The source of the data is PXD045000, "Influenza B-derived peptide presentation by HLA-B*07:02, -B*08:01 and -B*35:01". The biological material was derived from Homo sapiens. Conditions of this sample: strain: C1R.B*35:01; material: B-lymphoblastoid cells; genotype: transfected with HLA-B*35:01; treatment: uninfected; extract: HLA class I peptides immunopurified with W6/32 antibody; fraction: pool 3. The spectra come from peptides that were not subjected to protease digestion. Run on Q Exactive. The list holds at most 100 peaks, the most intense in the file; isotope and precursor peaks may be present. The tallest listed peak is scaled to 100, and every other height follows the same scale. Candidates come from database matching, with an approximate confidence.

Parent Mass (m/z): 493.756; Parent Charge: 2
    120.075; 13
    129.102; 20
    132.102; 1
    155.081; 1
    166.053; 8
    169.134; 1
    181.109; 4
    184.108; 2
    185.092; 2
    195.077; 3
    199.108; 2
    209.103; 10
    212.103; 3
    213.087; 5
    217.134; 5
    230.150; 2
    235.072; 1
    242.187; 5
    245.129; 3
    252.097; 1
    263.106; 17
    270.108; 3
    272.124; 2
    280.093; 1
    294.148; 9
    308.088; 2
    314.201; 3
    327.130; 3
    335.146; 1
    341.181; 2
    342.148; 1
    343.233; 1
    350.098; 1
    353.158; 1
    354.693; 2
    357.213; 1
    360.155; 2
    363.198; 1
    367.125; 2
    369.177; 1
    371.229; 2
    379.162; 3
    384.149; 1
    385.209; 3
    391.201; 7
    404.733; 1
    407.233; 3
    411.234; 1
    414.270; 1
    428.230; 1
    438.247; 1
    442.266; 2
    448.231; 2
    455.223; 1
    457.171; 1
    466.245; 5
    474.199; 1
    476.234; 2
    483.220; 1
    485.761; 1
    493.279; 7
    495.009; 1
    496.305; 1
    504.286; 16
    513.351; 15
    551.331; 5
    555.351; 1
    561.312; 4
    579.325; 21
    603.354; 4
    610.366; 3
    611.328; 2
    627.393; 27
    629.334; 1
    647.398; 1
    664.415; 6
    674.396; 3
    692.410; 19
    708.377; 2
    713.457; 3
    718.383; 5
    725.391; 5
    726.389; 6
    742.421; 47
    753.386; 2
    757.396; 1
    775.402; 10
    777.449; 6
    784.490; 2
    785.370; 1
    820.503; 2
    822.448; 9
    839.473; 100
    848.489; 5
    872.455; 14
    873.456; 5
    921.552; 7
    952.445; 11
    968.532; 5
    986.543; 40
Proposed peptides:
1) NPGDVIKPM(ox) (confidence 99%)
Share of listed intensity explained: 17%
Species: Homo sapiens
Measured neutral mass: 985.497 Da
Order taken from the database: none
Fragment matches:
y1 +M(ox): 166.053
y2 +P: 263.106
y3 +K: 391.201
y4 +I: 504.286
y5 +V: 603.354
y6 +D: 718.383
y7 +G: 775.402
y8 +P: 872.455
b2 +NP: 212.103
b4 +GD: 384.149
b5 +V: 483.220
b8++ +IKP: 411.234
y2-CH4SO: 199.108
y7-H2O: 757.396
b2-NH3: 195.077
b3-NH3: 252.097
b4-NH3: 367.125
a2: 184.108
a5: 455.223
y8 isotope: 873.456